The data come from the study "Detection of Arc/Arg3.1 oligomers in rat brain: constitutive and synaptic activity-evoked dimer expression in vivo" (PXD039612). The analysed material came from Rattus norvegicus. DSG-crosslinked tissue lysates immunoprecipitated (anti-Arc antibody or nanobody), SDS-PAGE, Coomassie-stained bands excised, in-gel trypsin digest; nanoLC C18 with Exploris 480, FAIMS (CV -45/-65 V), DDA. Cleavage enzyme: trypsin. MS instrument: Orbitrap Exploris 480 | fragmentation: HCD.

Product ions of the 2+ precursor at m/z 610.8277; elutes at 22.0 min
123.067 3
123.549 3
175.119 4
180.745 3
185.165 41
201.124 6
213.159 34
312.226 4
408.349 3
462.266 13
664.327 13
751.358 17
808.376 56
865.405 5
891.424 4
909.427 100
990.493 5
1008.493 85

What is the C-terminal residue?
R, arginine.

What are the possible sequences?
VIVTGSSDSTVR - 99%

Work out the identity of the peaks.
m/z 175.119: y1+
m/z 462.266: y4+
m/z 664.327: y6+
m/z 751.358: y7+
m/z 808.376: y8+
m/z 909.427: y9+
m/z 1008.493: y10+
m/z 213.159: b2+
m/z 312.226: b3+
m/z 891.424: y9-H2O+
m/z 990.493: y10-H2O+
m/z 185.165: a2+
m/z 201.124: internal-VT

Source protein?
F-box and WD repeat domain containing 11 (Fbxw11, A0A8I6GIW9), residues 316 to 327 (shared; other genes: 1).

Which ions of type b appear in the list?
b2 and b3.

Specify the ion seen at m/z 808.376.
That's y8+ at m/z 808.376, in other words the last 8 residues (GSSDSTVR), charge 1+.

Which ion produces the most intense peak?
m/z 909.427 is identified as y9+, representing the last 9 residues (TGSSDSTVR), charge 1+.